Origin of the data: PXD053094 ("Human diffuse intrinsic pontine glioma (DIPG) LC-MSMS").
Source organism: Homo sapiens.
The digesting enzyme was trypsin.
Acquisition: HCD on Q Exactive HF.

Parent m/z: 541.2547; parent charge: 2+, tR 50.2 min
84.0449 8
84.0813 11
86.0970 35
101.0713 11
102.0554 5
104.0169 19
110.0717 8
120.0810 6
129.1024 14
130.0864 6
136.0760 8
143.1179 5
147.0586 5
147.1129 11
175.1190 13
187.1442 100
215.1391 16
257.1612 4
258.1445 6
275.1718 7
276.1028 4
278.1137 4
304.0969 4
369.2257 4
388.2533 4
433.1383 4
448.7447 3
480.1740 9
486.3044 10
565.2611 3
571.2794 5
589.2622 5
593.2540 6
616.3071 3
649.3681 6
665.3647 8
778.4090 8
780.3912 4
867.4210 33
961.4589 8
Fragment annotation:
imm(E-H2O) 84.0449
imm(L/I) 86.0970
imm(E) 102.0554
imm(Y) 136.0760
a1 147.0586
y1 175.1190
a2 276.1028
b2 304.0969
b3 433.1383
y4 486.3044
y5 649.3681
y6 778.4090
Best candidate: C(+71.04)EEYPLTR (prob. 0.98)
Modified residues: propionamide on C1 | Elemental formula: C46H72N12O16S | Mass error: +3.6 ppm | Share of listed intensity explained: 25% | Backbone bonds with an ion: 4 of 7 | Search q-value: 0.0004 | Protein match: Nuclear pore complex protein Nup205 (NUP205, Q92621) | Location: 698-705 | Organism: Homo sapiens | Order not fixed by the main ion series: C1-E2, P5-T7